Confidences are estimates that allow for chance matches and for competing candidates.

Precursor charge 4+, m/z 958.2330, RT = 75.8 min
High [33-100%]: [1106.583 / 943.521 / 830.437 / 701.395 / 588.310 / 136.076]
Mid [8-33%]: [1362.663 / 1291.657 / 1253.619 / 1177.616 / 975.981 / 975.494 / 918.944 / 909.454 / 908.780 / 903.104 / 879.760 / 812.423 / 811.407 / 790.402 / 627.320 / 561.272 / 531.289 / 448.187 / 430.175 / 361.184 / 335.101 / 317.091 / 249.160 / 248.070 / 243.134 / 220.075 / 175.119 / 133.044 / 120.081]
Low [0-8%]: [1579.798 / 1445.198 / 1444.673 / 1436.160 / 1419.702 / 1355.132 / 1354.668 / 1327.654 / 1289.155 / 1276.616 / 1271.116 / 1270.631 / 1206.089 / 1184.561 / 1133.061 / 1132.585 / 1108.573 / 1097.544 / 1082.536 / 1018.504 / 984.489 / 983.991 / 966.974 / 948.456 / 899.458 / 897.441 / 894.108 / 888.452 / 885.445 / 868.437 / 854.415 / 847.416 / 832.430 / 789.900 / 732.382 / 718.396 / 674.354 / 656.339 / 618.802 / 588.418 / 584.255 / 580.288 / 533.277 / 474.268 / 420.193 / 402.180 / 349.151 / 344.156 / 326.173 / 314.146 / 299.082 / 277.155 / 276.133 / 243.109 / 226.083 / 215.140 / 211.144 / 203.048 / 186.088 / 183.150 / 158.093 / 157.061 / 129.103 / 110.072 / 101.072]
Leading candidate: C[Carbamidomethyl]SSILLHGKEQPLDEELKDAFQNAYLELGGLGER
Certainty: 99%
Modified residues: carbamidomethylation on C1
Chemical formula: C167H265N45O56S
Explained intensity: 83%
Backbone bonds with an ion: 25 of 33
Protein match: Sodium/potassium-transporting ATPase subunit alpha-1 (ATP1A1, P05023)
Organism: Homo sapiens
Measured neutral mass: 3828.903 Da
Stretches of unproven order: C1-S2, K9-Q11, P12-L13, K18-F21, G32-E33
Labelled peaks: y6 = 588.31; y8 = 830.44; y9 = 943.52; y7 = 701.40; y10 = 1106.58; imm. Y = 136.08; imm. F = 120.08; y5 = 531.29; b2 = 248.07; b3-H2O = 317.09; y8-H2O = 812.42; y11 = 1177.62; y1 = 175.12; b11 = 1253.62; y12 = 1291.66; b7 = 811.41; y3 = 361.18; b3 = 335.10; b4-H2O = 430.18; b17^2 = 975.49; a2 = 220.08; b4 = 448.19; b5 = 561.27; b24^2 = 1362.66; internal EL = 243.13; b11^2 = 627.32; internal YL-CO = 249.16; a1 = 133.04; b14^2 iso1 = 790.40; b24^3 = 908.78; b16^2 = 918.94; b13^2 = 732.38; b14^2 = 789.90; internal FQ = 276.13; imm. Q = 101.07; b15^2 = 854.42; b17-NH3^2 = 966.97; y1-NH3 = 158.09; a4 = 420.19; b21^2 = 1206.09; a5 = 533.28; internal EL-CO = 215.14; internal QNA = 314.15; internal PLD = 326.17; y13 = 1419.70; y3-NH3 = 344.16; b8 = 868.44; y4 = 474.27; internal PL-CO = 183.15; internal PLDEE = 584.26; internal NAY = 349.15; imm. H = 110.07; internal PL = 211.14; b11-NH3^2 = 618.80; internal YL = 277.16; internal NA = 186.09; y23^2 = 1289.16; b6 = 674.35; b6-H2O = 656.34; internal QN = 243.11

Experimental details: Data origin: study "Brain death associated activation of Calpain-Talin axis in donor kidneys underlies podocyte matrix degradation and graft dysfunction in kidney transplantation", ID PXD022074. The origin of the sample is Homo sapiens. Recorded for this sample: run type: fraction series; material: kidney cortex biopsy, pooled; fraction: gel slice 06. Protein digestion was performed with trypsin. Instrument of acquisition: Q Exactive HF.